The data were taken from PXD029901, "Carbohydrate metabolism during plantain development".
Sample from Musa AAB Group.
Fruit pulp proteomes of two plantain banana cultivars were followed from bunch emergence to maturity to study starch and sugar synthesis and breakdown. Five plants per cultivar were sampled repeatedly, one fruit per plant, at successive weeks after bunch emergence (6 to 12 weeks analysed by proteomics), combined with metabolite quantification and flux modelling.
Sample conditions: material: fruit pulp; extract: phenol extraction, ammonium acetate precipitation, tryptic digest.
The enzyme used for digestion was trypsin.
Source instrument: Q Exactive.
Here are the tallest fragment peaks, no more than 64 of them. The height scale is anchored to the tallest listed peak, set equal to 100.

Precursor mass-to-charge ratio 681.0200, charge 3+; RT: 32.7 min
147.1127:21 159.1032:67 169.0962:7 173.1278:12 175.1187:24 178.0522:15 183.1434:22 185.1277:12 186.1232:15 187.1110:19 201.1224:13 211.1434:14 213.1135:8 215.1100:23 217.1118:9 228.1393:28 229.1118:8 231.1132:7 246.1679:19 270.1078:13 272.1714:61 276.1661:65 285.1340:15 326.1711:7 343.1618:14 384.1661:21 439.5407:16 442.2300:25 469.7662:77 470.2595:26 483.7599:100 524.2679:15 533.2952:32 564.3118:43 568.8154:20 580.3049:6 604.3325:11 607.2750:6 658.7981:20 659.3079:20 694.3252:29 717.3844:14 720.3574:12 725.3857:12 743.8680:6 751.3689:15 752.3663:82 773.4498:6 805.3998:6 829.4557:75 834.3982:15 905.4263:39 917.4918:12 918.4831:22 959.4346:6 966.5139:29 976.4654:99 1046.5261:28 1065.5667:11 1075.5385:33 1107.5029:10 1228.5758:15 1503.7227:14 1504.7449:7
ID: SLLRPDFHVAAQNC[+57.0215]WVK
Certainty: 99%
Other contenders: -
Molecular formula: C92H141N27O24S | Theoretical neutral mass: 2040.0363 Da | Precursor error: +0.9 ppm | Intensity explained: 34% | Order not fixed by the main ion series: S1-L2, L3-F7, Q12-N13, W15-V16
Peak annotations:
147.1127 21 y1
159.1032 67 ?
169.0962 7 ?
173.1278 12 a2
175.1187 24 ?
178.0522 15 ?
183.1434 22 ?
185.1277 12 ?
186.1232 15 ?
187.1110 19 ?
201.1224 13 b2
211.1434 14 ?
213.1135 8 ?
215.1100 23 ?
217.1118 9 ?
228.1393 28 ?
229.1118 8 ?
231.1132 7 ?
246.1679 19 ?
270.1078 13 ?
272.1714 61 ?
276.1661 65 ?
285.1340 15 ?
326.1711 7 ?
343.1618 14 ?
384.1661 21 ?
439.5407 16 ?
442.2300 25 ?
469.7662 77 ?
470.2595 26 ?
483.7599 100 b8^2+
524.2679 15 ?
533.2952 32 b9^2+
564.3118 43 ?
568.8154 20 b10^2+
580.3049 6 ?
604.3325 11 b11^2+
607.2750 6 ?
658.7981 20 ?
659.3079 20 ?
694.3252 29 ?
717.3844 14 ?
720.3574 12 ?
725.3857 12 b13^2+
743.8680 6 ?
751.3689 15 ?
752.3663 82 ?
773.4498 6 ?
805.3998 6 b14^2+
829.4557 75 b7
834.3982 15 y6
905.4263 39 y7
917.4918 12 ?
918.4831 22 ?
959.4346 6 y8-NH3
966.5139 29 b8
976.4654 99 y8
1046.5261 28 ?
1065.5667 11 ?
1075.5385 33 y9
1107.5029 10 ?
1228.5758 15 ?
1503.7227 14 ?
1504.7449 7 ?